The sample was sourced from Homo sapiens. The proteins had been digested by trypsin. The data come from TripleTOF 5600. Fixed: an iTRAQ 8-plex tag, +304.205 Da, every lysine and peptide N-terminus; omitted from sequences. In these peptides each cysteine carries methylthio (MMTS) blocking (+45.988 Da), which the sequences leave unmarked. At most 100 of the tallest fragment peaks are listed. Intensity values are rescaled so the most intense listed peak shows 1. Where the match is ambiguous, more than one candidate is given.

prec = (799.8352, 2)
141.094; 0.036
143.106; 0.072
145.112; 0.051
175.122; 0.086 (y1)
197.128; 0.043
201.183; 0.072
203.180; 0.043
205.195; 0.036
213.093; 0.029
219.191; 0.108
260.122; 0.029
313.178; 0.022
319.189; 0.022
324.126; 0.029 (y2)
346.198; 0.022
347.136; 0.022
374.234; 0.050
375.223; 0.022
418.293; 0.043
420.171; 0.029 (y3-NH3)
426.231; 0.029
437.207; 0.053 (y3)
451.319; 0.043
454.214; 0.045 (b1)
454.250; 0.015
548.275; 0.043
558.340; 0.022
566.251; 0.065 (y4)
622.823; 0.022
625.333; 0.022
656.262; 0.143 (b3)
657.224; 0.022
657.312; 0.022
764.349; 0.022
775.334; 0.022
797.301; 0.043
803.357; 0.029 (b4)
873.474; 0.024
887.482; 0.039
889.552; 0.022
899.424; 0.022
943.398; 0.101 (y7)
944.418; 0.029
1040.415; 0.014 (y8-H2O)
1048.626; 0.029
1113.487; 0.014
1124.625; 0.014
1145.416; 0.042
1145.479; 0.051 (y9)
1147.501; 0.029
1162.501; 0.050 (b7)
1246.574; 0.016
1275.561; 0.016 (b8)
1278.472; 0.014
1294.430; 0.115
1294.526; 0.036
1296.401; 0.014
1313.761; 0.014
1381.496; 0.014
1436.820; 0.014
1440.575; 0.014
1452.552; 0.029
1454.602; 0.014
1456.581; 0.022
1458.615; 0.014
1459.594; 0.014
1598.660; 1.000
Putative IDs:
  CSDFTEEICR - 99%
Mods: only the fixed ones
Formula: C57[13C]7H103N16[15N]O22S4
Theoretical neutral mass: 1597.6552 Da
Precursor error: +0.4 ppm
Backbone bonds with an ion: 7 of 9
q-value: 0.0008
From protein: Isocitrate dehydrogenase [NAD] subunit alpha, mitochondrial (IDH3A, P50213)
Location: 351-360
Neutral mass: 1597.656 Da